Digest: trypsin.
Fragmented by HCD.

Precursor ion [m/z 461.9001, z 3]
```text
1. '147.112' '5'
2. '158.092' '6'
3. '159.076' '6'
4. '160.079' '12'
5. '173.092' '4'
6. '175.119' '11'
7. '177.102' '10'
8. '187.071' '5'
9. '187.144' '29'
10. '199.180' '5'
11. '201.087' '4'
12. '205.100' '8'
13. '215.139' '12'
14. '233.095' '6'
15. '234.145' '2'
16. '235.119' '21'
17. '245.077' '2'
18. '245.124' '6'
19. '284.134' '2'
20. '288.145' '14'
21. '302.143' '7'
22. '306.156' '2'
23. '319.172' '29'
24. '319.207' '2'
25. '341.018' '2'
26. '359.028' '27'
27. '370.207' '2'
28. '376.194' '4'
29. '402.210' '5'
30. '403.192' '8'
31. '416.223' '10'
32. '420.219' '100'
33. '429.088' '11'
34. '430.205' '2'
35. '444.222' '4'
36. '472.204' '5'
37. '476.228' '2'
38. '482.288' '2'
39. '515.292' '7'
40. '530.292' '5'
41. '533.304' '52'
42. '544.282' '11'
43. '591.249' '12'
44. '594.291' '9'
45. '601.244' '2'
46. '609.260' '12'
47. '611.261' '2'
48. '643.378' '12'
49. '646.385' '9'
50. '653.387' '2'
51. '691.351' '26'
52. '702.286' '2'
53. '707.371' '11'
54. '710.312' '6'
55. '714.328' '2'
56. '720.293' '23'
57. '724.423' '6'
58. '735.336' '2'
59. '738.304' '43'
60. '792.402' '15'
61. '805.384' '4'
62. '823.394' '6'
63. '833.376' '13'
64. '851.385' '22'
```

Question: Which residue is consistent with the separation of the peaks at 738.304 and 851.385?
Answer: The gap equals 113.081 and corresponds to leucine or isoleucine (L/I), which has a residue mass of 113.084.

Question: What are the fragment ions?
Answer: y1-NH3 158.092 | int AS 159.076 | y1 175.119 | int IT-CO 187.144 | int IT 215.139 | b2 235.119 | int DE 245.077 | y2-NH3 245.124 | b3-H2O 288.145 | y3-NH3 302.143 | b3 306.156 | y3 319.172 | y4-H2O 402.210 | y4-NH3 403.192 | y4 420.219 | int PASTD 472.204 | b5-H2O 476.228 | y5-H2O 515.292 | y5 533.304 | b6-H2O 591.249 | int PASTDE 601.244 | b6 609.260 | y6 646.385 | a7 710.312 | b7-H2O 720.293 | b7 738.304 | a8 823.394 | b8-H2O 833.376 | b8 851.385

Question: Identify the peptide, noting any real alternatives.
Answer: HPASTDELITGSR
Est. probability: 99%
Also possible: none

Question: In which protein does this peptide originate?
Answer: Lipoprotein (Bd3070, Q6MIS8, Bdellovibrio bacteriovorus), residues 32 to 44.